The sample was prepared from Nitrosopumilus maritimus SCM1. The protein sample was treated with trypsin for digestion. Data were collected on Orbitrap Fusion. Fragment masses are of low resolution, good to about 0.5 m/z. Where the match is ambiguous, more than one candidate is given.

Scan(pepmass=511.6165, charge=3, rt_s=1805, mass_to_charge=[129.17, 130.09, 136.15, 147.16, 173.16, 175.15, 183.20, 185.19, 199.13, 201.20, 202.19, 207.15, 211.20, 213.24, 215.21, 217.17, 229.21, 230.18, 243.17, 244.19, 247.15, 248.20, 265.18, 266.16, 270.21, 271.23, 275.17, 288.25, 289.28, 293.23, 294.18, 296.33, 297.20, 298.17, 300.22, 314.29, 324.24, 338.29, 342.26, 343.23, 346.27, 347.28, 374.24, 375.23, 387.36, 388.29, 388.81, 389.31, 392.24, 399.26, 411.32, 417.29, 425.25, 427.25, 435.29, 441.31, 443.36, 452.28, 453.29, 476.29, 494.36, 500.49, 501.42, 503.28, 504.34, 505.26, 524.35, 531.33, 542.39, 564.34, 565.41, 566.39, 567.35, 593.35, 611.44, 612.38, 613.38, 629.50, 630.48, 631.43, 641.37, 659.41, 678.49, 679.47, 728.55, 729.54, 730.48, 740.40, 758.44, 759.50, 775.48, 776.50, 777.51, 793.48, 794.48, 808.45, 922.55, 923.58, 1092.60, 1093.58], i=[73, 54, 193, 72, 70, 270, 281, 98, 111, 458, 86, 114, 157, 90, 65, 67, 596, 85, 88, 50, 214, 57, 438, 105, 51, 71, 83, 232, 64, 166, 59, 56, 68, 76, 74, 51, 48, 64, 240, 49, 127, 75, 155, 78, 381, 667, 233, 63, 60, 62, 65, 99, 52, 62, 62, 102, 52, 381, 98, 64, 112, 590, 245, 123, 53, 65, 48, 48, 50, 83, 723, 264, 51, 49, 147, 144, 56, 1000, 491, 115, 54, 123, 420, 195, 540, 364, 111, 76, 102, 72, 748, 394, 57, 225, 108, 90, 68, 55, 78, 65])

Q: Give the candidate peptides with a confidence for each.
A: VEIVTSEPLINYR [0.99]

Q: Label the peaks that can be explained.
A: 175.15 = y1+ +R, 338.29 = y2+ +Y, 452.28 = y3+ +N, 565.41 = y4+ +I, 678.49 = y5+ +L, 775.48 = y6+ +P, 388.29 = y6++, 1092.60 = y9+ +TSE, 229.21 = b2+ +VE, 342.26 = b3+ +I, 441.31 = b4+ +V, 542.39 = b5+ +T, 629.50 = b6+ +S, 758.44 = b7+ +E, 435.29 = y3-NH3+, 211.20 = b2-H2O+, 324.24 = b3-H2O+, 524.35 = b5-H2O+, 611.44 = b6-H2O+, 740.40 = b7-H2O+, 201.20 = a2+, 314.29 = a3+, 136.15 = immonium Y, 453.29 = y3+ isotope, 566.39 = y4+ isotope, 630.48 = b6+ isotope, 679.47 = y5+ isotope, 776.50 = y6+ isotope, 1093.58 = y9+ isotope

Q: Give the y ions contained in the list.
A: y1, y2, y3, y4, y5, y6 and y9.

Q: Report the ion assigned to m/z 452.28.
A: At m/z 452.28: y3+, corresponding to the last 3 residues (NYR), charge 1+.

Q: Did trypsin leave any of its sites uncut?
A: The peptide contains none.

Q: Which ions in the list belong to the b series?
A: b2, b3, b4, b5, b6 and b7.